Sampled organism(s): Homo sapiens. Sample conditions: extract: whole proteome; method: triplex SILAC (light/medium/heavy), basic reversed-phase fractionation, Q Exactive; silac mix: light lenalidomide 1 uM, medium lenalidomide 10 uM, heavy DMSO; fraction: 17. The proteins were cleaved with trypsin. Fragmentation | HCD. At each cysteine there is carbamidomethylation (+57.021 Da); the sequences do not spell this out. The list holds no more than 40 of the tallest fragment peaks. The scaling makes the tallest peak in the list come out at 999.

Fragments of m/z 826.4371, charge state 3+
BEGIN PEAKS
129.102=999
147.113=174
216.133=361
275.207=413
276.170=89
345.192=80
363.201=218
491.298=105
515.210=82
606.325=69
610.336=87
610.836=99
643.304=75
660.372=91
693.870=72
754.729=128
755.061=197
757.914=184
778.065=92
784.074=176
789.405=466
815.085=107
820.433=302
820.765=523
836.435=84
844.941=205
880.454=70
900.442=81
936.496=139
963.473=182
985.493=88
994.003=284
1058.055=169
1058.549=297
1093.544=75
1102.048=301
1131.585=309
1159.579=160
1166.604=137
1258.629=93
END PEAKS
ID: SKFKDLEDKKVNQQPNTSDKK 99%
Monoisotopic mass: 2476.2922 Da | Precursor error: -1.1 ppm | Explained intensity: 91% | Observed mass: 2476.289 Da | Residues whose order the peaks leave open: S1-K2, L6-D8, N12-Q14, P15-D19
Ion assignments: y(1) +K 147.113; y(2) +K 275.207; y(7) 789.405; y(10) +NQQ 1159.579; y(11) +V 1258.629; y(12)(2+) +K 693.870; y(13)(2+) +K 757.914; y(16)(2+) +LED 936.496; y(17)(2+) +D 994.003; y(18)(2+) +K 1058.055; y(19)(2+) +F 1131.585; y(19)(3+) 754.729; b(2) +SK 216.133; b(3) +F 363.201; b(4) +K 491.298; b(5) +D 606.325; b(8) +LED 963.473; b(10)(2+) +KK 610.336; b(14)(2+) 844.941; b(19)(2+) 1102.048; y(1)-H2O 129.102; y(8)-NH3 900.442; y(17)-NH3(2+) 985.493; b(3)-H2O 345.192; b(14)-NH3(2+) 836.435; b(19)-NH3(2+) 1093.544; precursor-H2O(3+) 820.433; precursor-NH3(3+) 820.765; int. KF 276.170; int. PNTSD 515.210; int. PNTSDK 643.304; b(10)(2+)+i 610.836; y(19)(3+)+i 755.061; y(18)(2+)+i 1058.549